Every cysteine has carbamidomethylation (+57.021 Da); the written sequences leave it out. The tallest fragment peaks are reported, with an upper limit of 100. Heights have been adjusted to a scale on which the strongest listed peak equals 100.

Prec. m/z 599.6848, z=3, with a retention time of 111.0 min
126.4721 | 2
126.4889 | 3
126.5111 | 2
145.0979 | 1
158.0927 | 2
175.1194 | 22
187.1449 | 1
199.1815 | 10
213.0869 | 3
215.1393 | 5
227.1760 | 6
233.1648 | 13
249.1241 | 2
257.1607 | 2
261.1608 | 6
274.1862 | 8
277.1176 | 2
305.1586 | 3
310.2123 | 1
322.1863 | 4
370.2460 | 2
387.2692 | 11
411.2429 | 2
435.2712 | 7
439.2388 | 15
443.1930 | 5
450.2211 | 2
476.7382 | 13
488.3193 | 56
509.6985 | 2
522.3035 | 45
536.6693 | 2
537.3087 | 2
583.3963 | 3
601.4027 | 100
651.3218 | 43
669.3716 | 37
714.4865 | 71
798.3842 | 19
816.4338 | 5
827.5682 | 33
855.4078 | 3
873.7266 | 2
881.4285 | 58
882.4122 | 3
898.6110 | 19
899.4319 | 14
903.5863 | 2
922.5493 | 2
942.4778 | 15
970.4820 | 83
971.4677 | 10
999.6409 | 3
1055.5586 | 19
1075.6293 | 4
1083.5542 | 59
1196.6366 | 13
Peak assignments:
175.1194,y_1
274.1862,y_2
387.2692,y_3
488.3193,y_4
601.4027,y_5
714.4865,y_6
827.5682,y_7
898.6110,y_8
999.6409,y_9
439.2388,b_4
651.3218,b_6
798.3842,b_7
899.4319,b_8
450.2211,b_8^2
970.4820,b_9
1083.5542,b_10
1196.6366,b_11
158.0927,y_1-NH3
257.1607,y_2-NH3
370.2460,y_3-NH3
583.3963,y_5-H2O
881.4285,b_8-H2O
882.4122,b_8-NH3
476.7382,b_9-H2O^2
411.2429,a_4
942.4778,a_9
1055.5586,a_10
187.1449,internal-LT-CO
199.1815,internal-LI-CO
213.0869,internal-PD
215.1393,internal-LT
227.1760,internal-LI
249.1241,internal-FT
Best match: (+26)-RGQAPDFTALILTLVR (prob. 0.60)

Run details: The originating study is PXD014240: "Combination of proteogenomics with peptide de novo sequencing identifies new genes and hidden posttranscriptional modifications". The biological source of the sample is Sordaria macrospora. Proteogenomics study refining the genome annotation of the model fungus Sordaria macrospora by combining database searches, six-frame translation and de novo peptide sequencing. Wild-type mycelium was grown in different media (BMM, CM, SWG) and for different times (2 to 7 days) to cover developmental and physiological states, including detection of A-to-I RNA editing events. Sample details: strain: R19027 (wild type); genotype: wild type; genome: PRJNA391581; material: mycelium; time: 7 days; medium: BMM liquid medium; method: trypsin digestion, pH 8. The proteins underwent trypsin digestion.